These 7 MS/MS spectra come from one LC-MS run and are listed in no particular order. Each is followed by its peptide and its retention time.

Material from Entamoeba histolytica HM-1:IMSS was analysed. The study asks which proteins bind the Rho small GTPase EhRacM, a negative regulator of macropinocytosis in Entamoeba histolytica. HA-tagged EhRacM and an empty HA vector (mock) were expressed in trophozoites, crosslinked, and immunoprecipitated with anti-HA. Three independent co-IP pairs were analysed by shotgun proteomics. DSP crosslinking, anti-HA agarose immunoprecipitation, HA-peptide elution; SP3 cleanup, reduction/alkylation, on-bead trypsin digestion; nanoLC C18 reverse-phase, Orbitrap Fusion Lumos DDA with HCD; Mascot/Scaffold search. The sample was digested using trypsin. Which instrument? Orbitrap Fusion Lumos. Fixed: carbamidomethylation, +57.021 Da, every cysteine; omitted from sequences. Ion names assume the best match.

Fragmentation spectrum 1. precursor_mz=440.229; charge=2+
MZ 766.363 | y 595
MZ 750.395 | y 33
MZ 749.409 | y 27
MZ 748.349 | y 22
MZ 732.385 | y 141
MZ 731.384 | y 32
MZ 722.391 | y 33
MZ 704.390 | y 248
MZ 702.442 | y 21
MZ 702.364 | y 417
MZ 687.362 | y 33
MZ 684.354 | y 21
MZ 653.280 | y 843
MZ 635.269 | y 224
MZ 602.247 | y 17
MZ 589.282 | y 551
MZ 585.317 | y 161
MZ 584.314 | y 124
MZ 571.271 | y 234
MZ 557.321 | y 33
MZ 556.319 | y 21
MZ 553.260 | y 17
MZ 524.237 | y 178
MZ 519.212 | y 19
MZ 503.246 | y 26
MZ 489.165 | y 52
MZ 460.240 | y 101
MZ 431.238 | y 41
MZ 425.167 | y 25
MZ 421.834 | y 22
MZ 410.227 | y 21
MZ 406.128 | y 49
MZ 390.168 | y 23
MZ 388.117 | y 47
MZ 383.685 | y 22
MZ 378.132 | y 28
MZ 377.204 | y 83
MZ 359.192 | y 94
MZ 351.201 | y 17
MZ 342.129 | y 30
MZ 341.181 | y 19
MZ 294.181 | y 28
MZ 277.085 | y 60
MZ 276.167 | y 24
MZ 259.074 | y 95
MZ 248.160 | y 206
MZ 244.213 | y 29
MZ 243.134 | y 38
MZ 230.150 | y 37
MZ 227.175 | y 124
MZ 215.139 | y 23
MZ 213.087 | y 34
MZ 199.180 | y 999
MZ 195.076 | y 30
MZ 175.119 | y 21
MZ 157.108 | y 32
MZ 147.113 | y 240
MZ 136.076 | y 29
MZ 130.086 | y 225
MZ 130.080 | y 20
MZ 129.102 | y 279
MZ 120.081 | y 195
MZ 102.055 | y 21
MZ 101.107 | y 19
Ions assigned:
* 147.113 = y1 +K
* 248.160 = y2 +T
* 377.204 = y3 +E
* 524.237 = y4 +M[Oxidation]
* 653.280 = y5 +E
* 766.363 = y6 +I
* 383.685 = y6 2+
* 227.175 = b2 +II
* 129.102 = y1-H2O
* 130.086 = y1-NH3
* 230.150 = y2-H2O
* 359.192 = y3-H2O
* 460.240 = y4-CH4SO
* 589.282 = y5-CH4SO
* 635.269 = y5-H2O
* 702.364 = y6-CH4SO
* 748.349 = y6-H2O
* 199.180 = a2
* 215.139 = int. IE-CO
* 243.134 = int. IE
* 259.074 = int. EM[Oxidation]-H2O
* 277.085 = int. EM[Oxidation]
* 378.132 = int. M[Oxidation]ET
* 388.117 = int. EM[Oxidation]E-H2O
* 390.168 = int. IEM[Oxidation]
* 406.128 = int. EM[Oxidation]E
* 519.212 = int. IEM[Oxidation]E
* 101.107 = immonium K
* 102.055 = immonium E
Match: IIEM[Oxidation]ETK
Certainty: good, 90%
Other candidates: LLEM[Oxidation]ETK (speculative, 5%)
These differ only by I and L, which have the same mass.
RT (min): 21.1

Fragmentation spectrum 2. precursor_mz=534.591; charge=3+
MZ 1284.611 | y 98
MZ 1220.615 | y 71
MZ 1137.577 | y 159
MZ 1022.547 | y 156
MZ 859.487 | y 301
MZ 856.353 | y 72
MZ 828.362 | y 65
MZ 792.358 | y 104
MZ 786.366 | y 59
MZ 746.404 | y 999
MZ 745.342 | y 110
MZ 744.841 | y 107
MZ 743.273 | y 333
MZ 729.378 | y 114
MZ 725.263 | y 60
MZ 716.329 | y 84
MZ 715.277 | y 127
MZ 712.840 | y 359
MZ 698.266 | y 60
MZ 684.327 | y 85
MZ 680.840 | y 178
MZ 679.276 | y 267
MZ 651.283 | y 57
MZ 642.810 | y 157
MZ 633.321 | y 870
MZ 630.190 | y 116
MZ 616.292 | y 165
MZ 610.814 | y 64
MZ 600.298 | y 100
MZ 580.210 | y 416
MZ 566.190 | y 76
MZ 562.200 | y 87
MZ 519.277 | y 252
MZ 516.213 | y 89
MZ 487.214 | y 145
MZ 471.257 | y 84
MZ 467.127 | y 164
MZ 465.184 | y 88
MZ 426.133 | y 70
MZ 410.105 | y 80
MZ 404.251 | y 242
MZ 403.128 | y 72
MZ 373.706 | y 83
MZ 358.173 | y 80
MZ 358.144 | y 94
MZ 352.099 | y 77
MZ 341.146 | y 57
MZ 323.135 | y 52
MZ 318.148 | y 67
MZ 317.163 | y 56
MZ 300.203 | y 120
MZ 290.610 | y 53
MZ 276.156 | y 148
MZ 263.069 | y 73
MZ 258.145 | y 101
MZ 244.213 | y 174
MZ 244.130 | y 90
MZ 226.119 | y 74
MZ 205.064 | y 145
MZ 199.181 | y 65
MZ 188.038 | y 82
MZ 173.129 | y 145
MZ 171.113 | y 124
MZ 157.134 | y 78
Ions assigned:
* 276.156 = y2 +EK
* 404.251 = y3 +K
* 519.277 = y4 +D
* 633.321 = y5 +N
* 317.163 = y5 2+
* 746.404 = y6 +L
* 373.706 = y6 2+
* 859.487 = y7 +L
* 1022.547 = y8 +Y
* 1137.577 = y9 +D
* 1284.611 = y10 +M[Oxidation]
* 642.810 = y10 2+
* 716.329 = y11 2+ +M[Oxidation]
* 744.841 = y12 2+ +G
* 171.113 = b2 +IG
* 318.148 = b3 +M[Oxidation]
* 465.184 = b4 +M[Oxidation]
* 580.210 = b5 +D
* 743.273 = b6 +Y
* 856.353 = b7 +L
* 258.145 = y2-H2O
* 616.292 = y5-NH3
* 729.378 = y6-NH3
* 1220.615 = y10-CH4SO
* 610.814 = y10-CH4SO 2+
* 684.327 = y11-CH4SO 2+
* 712.840 = y12-CH4SO 2+
* 516.213 = b5-CH4SO
* 562.200 = b5-H2O
* 679.276 = b6-CH4SO
* 725.263 = b6-H2O
* 792.358 = b7-CH4SO
* 715.277 = a6
* 828.362 = a7
* 205.064 = int. GM[Oxidation]
* 244.130 = int. DK
* 263.069 = int. M[Oxidation]D
* 352.099 = int. GM[Oxidation]M[Oxidation]
* 358.173 = int. NDK
* 410.105 = int. M[Oxidation]M[Oxidation]D
* 426.133 = int. M[Oxidation]DY
* 467.127 = int. GM[Oxidation]M[Oxidation]D
* 471.257 = int. LNDK
* 487.214 = int. NDKE
* 745.342 = y12 2+ isotope
Match: IGM[Oxidation]M[Oxidation]DYLLNDKEK
Certainty: firm, 99%
Other candidates: none
RT (min): 44.8

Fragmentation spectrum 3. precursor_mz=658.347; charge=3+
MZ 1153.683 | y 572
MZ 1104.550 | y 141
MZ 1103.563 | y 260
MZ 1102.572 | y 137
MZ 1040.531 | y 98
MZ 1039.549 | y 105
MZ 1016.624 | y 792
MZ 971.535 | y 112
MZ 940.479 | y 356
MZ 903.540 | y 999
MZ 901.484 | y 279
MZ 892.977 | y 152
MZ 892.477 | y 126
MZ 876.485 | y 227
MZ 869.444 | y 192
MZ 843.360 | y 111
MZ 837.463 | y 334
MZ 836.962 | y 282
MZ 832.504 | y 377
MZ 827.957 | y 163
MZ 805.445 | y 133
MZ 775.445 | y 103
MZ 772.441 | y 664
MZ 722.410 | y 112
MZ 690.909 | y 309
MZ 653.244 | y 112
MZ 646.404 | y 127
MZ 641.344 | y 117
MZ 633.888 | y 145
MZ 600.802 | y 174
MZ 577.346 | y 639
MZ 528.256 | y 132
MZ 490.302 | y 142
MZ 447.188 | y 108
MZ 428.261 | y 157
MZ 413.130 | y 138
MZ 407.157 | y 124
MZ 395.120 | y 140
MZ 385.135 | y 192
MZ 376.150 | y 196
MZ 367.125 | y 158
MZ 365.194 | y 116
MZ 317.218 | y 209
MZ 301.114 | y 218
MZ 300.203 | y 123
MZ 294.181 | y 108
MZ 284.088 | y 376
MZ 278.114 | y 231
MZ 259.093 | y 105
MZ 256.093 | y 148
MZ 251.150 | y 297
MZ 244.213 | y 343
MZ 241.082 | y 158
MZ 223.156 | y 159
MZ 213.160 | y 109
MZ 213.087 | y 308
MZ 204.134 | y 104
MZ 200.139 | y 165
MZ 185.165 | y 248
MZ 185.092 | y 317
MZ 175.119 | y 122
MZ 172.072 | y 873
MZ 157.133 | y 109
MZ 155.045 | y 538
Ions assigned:
* 294.181 = y2 +FK
* 490.302 = y4 +PV
* 646.404 = y5 +R
* 832.504 = y7 +SV
* 903.540 = y8 +A
* 1016.624 = y9 +L
* 1153.683 = y10 +H
* 577.346 = y10 2+
* 633.888 = y11 2+ +I
* 690.909 = y12 2+ +N
* 772.441 = y13 2+ +Y
* 836.962 = y14 2+ +E
* 901.484 = y15 2+ +E
* 172.072 = b2 +GN
* 301.114 = b3 +E
* 827.957 = y14-H2O 2+
* 892.477 = y15-H2O 2+
* 892.977 = y15-NH3 2+
* 155.045 = b2-NH3
* 284.088 = b3-NH3
* 413.130 = b4-NH3
* 223.156 = int. IH-CO
* 241.082 = int. EE-H2O
* 251.150 = int. IH
* 259.093 = int. EE
* 278.114 = int. YN
* 365.194 = int. NIH
* 407.157 = int. EYN
* 528.256 = int. YNIH
* 837.463 = y14 2+ isotope
Match: GNEEYNIHLASVRPVFK
Certainty: firm, 99%
Other candidates: none
Probable co-eluting peptide: DPYAM[Oxidation]EYIGLK, charge 2, m/z 658.32; its peaks: b2 213.087, y3 317.218, b3 376.150, b4 447.188, y6 722.410, y7 869.444, y8 940.479
RT (min): 58.5

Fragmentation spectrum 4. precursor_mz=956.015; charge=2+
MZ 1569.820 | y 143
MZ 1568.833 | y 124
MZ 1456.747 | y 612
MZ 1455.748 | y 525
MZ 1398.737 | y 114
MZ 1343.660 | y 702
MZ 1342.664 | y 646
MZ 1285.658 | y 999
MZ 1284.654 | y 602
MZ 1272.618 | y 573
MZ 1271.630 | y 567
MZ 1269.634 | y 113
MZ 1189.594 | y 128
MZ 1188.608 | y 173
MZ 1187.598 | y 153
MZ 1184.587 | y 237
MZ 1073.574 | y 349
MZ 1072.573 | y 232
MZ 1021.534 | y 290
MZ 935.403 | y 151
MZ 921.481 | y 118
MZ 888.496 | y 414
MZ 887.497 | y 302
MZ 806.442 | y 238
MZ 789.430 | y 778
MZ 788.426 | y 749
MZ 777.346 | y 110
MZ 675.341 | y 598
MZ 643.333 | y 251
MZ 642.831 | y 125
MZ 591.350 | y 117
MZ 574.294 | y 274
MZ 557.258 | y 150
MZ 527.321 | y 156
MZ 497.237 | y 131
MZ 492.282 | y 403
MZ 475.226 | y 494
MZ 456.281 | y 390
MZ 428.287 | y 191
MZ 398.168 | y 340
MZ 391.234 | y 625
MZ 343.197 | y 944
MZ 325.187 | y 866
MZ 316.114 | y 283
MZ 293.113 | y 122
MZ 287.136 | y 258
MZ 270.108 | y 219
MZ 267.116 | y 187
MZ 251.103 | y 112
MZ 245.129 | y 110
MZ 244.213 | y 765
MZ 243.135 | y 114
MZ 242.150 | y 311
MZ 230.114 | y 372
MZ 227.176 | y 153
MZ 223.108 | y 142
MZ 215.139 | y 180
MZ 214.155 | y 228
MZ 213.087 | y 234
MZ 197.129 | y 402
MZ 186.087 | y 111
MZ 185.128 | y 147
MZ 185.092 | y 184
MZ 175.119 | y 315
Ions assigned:
* 391.234 = y3 +PFK
* 492.282 = y4 +T
* 591.350 = y5 +V
* 806.442 = y7 +SQ
* 1021.534 = y9 +TN
* 1184.587 = y10 +Y
* 1271.630 = y11 +S
* 1342.664 = y12 +A
* 1455.748 = y13 +L
* 1568.833 = y14 +I
* 215.139 = b2 +LT
* 343.197 = b3 +Q
* 456.281 = b4 +I
* 788.426 = y7-H2O
* 197.129 = b2-H2O
* 325.187 = b3-H2O
* 428.287 = a4
* 1343.660 = y12 isotope
* 1456.747 = y13 isotope
Match: LTQILASYTNSQVTPFK
Certainty: firm, 99%
Other candidates: none
RT (min): 69.6

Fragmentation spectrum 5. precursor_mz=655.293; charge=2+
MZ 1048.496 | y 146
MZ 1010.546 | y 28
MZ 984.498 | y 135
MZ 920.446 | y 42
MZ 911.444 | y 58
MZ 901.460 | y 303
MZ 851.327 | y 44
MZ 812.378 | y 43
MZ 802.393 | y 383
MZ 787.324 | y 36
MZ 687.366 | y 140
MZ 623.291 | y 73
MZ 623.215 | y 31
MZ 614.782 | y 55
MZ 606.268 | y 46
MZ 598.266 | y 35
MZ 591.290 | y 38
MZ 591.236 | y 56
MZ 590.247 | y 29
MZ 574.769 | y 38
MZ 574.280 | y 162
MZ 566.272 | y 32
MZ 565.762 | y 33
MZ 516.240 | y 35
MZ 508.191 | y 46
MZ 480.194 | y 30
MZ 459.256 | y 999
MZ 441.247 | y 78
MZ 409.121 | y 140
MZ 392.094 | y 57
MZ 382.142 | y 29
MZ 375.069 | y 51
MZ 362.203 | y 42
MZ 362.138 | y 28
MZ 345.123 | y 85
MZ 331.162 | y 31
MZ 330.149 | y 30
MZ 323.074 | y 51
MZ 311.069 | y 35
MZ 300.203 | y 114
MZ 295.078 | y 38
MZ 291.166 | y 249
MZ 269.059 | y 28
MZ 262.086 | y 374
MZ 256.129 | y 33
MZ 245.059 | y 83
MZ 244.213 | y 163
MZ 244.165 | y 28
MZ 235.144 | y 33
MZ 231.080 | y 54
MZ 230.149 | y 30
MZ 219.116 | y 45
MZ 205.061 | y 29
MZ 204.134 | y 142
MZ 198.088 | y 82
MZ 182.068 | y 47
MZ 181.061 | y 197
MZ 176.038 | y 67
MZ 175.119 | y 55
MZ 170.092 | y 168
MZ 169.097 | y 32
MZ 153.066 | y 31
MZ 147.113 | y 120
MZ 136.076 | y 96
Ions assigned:
* 147.113 = y1 +K
* 204.134 = y2 +G
* 291.166 = y3 +S
* 362.203 = y4 +A
* 459.256 = y5 +P
* 574.280 = y6 +D
* 687.366 = y7 +L
* 802.393 = y8 +D
* 901.460 = y9 +V
* 1048.496 = y10 +M[Oxidation]
* 598.266 = y11 2+ +M[Oxidation]
* 262.086 = b2 +NM[Oxidation]
* 409.121 = b3 +M[Oxidation]
* 508.191 = b4 +V
* 623.215 = b5 +D
* 851.327 = b7 +LD
* 441.247 = y5-H2O
* 984.498 = y10-CH4SO
* 516.240 = y10-NH3 2+
* 566.272 = y11-CH4SO 2+
* 198.088 = b2-CH4SO
* 245.059 = b2-NH3
* 345.123 = b3-CH4SO
* 392.094 = b3-NH3
* 787.324 = b7-CH4SO
* 480.194 = a4
* 623.291 = parent-CH4SO 2+
* 169.097 = int. PA
* 256.129 = int. PAS
* 295.078 = int. M[Oxidation]M[Oxidation]
* 362.138 = int. M[Oxidation]VD
Match: NM[Oxidation]M[Oxidation]VDLDPASGK
Certainty: firm, 99%
Other candidates: none
RT (min): 39.7

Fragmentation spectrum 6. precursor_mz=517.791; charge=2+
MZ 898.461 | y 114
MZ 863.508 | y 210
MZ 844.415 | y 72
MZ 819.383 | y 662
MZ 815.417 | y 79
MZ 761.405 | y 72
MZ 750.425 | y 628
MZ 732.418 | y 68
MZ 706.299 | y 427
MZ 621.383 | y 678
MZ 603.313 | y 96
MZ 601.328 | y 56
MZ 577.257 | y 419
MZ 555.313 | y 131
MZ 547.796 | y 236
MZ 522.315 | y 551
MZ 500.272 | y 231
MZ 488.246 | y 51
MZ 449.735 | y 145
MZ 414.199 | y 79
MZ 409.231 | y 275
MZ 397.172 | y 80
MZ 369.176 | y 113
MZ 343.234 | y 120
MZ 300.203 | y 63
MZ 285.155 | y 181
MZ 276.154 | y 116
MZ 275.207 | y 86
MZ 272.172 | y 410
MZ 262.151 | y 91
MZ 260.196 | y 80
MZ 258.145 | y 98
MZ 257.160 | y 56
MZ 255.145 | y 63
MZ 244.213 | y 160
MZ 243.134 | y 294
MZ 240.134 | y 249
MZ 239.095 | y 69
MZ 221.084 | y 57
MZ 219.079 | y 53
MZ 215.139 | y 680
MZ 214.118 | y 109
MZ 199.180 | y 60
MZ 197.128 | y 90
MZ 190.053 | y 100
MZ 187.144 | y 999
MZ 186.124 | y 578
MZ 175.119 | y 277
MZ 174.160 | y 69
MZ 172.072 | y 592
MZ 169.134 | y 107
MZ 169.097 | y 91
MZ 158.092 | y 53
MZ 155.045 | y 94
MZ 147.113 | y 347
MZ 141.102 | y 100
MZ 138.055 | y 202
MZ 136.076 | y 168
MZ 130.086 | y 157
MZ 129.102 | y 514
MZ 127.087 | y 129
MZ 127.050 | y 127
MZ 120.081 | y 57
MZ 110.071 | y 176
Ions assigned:
* 175.119 = y1 +R
* 272.172 = y2 +P
* 409.231 = y3 +H
* 522.315 = y4 +I
* 621.383 = y5 +V
* 750.425 = y6 +E
* 863.508 = y7 +L
* 172.072 = b2 +GN
* 285.155 = b3 +L
* 414.199 = b4 +E
* 158.092 = y1-NH3
* 255.145 = y2-NH3
* 732.418 = y6-H2O
* 155.045 = b2-NH3
* 397.172 = b4-NH3
* 257.160 = a3
* 110.071 = immonium H
Match: GNLEVIHPR
Certainty: firm, 99%
Other candidates: none
RT (min): 36.5

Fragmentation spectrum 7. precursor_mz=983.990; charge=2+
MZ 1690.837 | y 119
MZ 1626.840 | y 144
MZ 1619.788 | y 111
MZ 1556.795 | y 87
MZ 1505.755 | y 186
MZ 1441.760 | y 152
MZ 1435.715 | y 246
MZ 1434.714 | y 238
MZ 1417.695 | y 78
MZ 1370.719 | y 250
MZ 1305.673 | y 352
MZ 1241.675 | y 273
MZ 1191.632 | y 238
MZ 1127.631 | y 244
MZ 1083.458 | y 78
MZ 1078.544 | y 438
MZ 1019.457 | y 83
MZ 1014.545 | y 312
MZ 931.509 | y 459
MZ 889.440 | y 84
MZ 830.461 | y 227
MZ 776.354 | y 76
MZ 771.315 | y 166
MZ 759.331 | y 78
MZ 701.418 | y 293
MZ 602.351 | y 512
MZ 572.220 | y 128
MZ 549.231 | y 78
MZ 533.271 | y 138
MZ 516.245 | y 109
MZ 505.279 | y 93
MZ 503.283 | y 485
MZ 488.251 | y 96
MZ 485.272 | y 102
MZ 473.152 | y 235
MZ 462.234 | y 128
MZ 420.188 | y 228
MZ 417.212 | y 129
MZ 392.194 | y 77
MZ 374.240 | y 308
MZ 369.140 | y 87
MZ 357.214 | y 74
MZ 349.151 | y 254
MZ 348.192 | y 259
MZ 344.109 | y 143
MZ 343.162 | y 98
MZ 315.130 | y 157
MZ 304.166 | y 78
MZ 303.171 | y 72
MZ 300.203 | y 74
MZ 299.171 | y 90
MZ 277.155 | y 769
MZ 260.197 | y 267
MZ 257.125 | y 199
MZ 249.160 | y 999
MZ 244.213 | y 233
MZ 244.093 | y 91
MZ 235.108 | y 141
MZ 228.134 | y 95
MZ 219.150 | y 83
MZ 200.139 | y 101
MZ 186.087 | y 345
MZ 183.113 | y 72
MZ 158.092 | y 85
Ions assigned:
* 260.197 = y2 +IK
* 374.240 = y3 +N
* 503.283 = y4 +E
* 602.351 = y5 +V
* 701.418 = y6 +V
* 830.461 = y7 +E
* 931.509 = y8 +T
* 1078.544 = y9 +M[Oxidation]
* 1191.632 = y10 +L
* 1305.673 = y11 +N
* 1434.714 = y12 +E
* 1505.755 = y13 +A
* 1619.788 = y14 +N
* 1690.837 = y15 +A
* 277.155 = b2 +IY
* 348.192 = b3 +A
* 462.234 = b4 +N
* 533.271 = b5 +A
* 776.354 = b7 +EN
* 889.440 = b8 +L
* 357.214 = y3-NH3
* 485.272 = y4-H2O
* 1014.545 = y9-CH4SO
* 1127.631 = y10-CH4SO
* 1241.675 = y11-CH4SO
* 1370.719 = y12-CH4SO
* 1417.695 = y12-NH3
* 1441.760 = y13-CH4SO
* 1626.840 = y15-CH4SO
* 516.245 = b5-NH3
* 759.331 = b7-NH3
* 1019.457 = b9-NH3
* 249.160 = a2
* 505.279 = a5
* 158.092 = int. AN-CO
* 186.087 = int. AN
* 200.139 = int. NL-CO
* 228.134 = int. NL
* 235.108 = int. YA
* 244.093 = int. EN
* 257.125 = int. ANA
* 315.130 = int. NAE
* 343.162 = int. VEN
* 349.151 = int. YAN
* 420.188 = int. YANA
* 1435.715 = y12 isotope
Match: IYANAENLM[Oxidation]TEVVENIK
Certainty: firm, 99%
Other candidates: none
RT (min): 69.8